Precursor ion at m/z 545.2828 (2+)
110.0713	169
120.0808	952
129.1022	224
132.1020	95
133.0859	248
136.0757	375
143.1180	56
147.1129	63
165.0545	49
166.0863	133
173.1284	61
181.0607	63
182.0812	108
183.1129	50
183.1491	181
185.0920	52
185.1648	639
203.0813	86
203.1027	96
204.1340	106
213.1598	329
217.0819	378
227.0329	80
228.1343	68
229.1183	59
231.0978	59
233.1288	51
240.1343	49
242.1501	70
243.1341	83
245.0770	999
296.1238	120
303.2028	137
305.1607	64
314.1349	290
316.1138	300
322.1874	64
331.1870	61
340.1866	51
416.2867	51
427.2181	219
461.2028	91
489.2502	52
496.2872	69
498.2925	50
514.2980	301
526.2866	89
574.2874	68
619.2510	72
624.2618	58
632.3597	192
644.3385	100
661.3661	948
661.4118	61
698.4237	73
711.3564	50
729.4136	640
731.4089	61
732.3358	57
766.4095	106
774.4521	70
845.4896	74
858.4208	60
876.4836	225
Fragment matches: immonium F = 120.0808, y1 = 166.0863, a2 = 217.0819, b2 = 245.0770, y2-NH3 = 305.1607, b3 = 316.1138, y2 = 322.1874, y5^2 = 331.1870, int PLE = 340.1866, int PLER = 496.2872, y5-NH3 = 644.3385, y5 = 661.3661, y6 = 774.4521, y7 = 845.4896
Assignment: DEAIPLERF [99%]
Modifications: none | Observed mass: 1088.551 Da

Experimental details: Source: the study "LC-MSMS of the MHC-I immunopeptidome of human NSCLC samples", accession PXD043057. The sample was sourced from Homo sapiens. Sample details: material: lung tumor tissue; clinical group: non-small cell lung carcinoma; extract: MHC class I immunoprecipitation (W6/32), eluted peptides. Keep in mind that nobody digested this sample with a protease before measuring it. MS used: orbitrap.